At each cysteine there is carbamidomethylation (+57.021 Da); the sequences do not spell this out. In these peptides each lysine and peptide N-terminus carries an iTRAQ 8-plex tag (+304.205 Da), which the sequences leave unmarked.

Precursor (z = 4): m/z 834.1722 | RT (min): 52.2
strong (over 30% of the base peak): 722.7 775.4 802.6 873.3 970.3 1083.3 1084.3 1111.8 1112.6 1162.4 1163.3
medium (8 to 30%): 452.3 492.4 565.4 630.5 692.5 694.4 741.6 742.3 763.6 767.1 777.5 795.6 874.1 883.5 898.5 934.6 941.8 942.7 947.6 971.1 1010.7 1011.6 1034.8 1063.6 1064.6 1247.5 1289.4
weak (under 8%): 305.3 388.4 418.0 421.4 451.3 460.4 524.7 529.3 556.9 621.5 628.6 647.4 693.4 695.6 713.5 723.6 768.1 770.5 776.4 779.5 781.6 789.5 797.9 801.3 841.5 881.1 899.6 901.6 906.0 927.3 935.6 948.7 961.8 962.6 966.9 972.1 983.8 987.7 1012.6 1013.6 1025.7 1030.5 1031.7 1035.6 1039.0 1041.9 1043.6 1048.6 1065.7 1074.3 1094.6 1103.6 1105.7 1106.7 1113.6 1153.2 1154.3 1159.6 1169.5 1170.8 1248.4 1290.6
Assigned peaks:
421.4	y3 +VFR
492.4	y4 +A
621.5	y5 +E
692.5	y6 +A
934.6	y8 +LE
1063.6	y9 +E
767.1	y13++
873.3	y15++ +VL
941.8	y16++ +H
970.3	y17++ +G
1034.8	y18++ +E
1083.3	y19++ +P
722.7	y19+++
1111.8	y20++ +G
741.6	y20+++
1162.4	y21++ +T
775.4	y21+++
1247.5	y23++ +GI
452.3	b1 +M(+15.99)
565.4	b2 +L
694.4	b3 +E
841.5	b4 +M(+15.99)
898.5	b5 +G
1011.6	b6 +I
795.6	b12++
901.6	b14++ +VL
1094.6	b7-H2O
693.4	y6 iso1
695.6	b3 iso1
899.6	b5 iso1
935.6	y8 iso1
1012.6	b6 iso1
Match: M(+15.99)LEM(+15.99)GITGPEGHVLSRPEELEAEAVFR - 0.99
Modified residues: oxidation on M1 and oxidation on M4 | Chemical formula: C137[13C]7H233N38[15N]O47S2 | Calculated monoisotopic mass: 3332.6688 Da | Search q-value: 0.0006 | Measured neutral mass: 3332.660 Da

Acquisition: This one is from Rattus rattus. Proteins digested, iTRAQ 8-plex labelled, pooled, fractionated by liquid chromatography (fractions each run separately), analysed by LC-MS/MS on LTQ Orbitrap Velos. Sample details: material: INS-1E insulinoma cells; strain: INS-1E. Proteolysis was carried out with trypsin. Instrument: LTQ Orbitrap Velos, CID. Expect fragment mass errors of up to 0.5 m/z.